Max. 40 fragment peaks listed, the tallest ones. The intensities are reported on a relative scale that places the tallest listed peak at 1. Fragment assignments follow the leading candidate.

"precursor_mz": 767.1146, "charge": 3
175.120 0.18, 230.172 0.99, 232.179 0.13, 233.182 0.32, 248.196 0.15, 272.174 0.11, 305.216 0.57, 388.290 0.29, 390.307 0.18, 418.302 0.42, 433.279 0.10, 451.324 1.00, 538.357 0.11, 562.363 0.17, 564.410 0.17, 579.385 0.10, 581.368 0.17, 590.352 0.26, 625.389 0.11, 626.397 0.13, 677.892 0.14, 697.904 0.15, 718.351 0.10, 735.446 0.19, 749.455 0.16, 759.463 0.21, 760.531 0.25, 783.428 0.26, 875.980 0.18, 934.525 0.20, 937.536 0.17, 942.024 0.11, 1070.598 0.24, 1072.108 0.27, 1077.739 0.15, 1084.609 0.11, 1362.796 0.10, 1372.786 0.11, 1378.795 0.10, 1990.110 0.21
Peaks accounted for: 451.324 = y1 +K(+304.21), 937.536 = y6, 1084.609 = y7 +F, 418.302 = b1 +(+304.21)-L, 581.368 = b2 +Y, 783.428 = b4 +SD, 1362.796 = b6 +K(+304.21)F, 390.307 = a1, 305.216 = tag ion
Peptide matches:
- (+304.21)-LYSDK(+304.21)FGSENVK(+304.21) | 99%
PTMs: a TMTpro tag on the N-terminus, a TMTpro tag on K5 and a TMTpro tag on K12
Share of listed intensity explained: 33%
Bonds covered: 6 of 11
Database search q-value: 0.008
Protein: Dedicator of cytokinesis protein 9 (Dock9, Q8BIK4)
Species: Mus musculus
Measured neutral mass: 2298.322 Da

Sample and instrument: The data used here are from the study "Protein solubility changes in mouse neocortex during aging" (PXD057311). Species sampled: Mus musculus. Sample conditions: run type: fraction series; material: neocortex; fraction: basic pH fraction 20. The digestion used trypsin. Mass spectrometer Orbitrap Exploris 480, fragmentation HCD.